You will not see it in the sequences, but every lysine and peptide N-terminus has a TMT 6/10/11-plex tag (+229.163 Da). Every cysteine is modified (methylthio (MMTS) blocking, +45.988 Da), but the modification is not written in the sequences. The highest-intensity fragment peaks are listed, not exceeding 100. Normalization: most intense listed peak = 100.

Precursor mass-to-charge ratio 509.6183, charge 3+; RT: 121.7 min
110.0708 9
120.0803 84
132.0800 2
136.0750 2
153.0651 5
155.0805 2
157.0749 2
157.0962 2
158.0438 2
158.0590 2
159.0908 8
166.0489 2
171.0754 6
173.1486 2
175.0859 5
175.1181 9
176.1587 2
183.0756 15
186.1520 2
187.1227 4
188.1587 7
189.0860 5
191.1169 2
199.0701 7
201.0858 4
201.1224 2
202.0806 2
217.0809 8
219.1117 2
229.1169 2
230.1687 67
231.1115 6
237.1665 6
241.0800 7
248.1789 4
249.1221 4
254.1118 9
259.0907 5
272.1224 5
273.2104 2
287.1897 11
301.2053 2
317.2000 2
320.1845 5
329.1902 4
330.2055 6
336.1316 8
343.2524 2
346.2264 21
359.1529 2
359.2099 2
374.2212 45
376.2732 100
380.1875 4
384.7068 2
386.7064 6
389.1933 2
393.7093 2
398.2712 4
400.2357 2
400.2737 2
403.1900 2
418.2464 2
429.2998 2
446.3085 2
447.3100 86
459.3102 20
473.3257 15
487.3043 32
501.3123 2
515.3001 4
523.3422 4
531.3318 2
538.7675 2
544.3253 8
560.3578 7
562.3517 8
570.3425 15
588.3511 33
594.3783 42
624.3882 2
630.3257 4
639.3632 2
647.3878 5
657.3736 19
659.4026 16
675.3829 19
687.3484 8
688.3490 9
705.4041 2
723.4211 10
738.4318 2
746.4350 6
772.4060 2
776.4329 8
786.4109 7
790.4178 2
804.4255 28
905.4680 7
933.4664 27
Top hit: GSLTSEEFAK
Certainty: firm, 99%
Mods: only the fixed ones
Calculated monoisotopic mass: 1525.8394 Da
Mass error: -4.1 ppm
Explained intensity: 72%
Cleavages seen: 9 of 9
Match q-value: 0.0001
Observed mass: 1525.833 Da
Residues the ladder does not order: none
Peak identities:
  120.0803 F immonium
  171.0754 internal TS-H2O
  189.0860 internal TS
  191.1169 internal FA-CO
  199.0701 internal SE-H2O
  201.1224 internal SL
  217.0809 internal SE
  219.1117 internal FA
  230.1687 tag ion
  241.0800 internal EE-H2O
  259.0907 internal EE
  287.1897 b1
  346.2264 a2
  374.2212 b2
  376.2732 y1
  429.2998 y2-H2O
  447.3100 y2
  459.3102 a3
  487.3043 b3
  560.3578 a4
  570.3425 b4-H2O
  588.3511 b4
  594.3783 y3
  647.3878 a5
  657.3736 b5-H2O
  675.3829 b5
  705.4041 y4-H2O
  723.4211 y4
  776.4329 a6
  786.4109 b6-H2O
  804.4255 b6
  905.4680 a7
  933.4664 b7

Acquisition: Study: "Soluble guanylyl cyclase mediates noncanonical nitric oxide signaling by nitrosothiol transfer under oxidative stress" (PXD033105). Organisms in this study: Mus musculus and Rattus norvegicus. Protein cleavage by trypsin. Spectrometer: Q Exactive HF.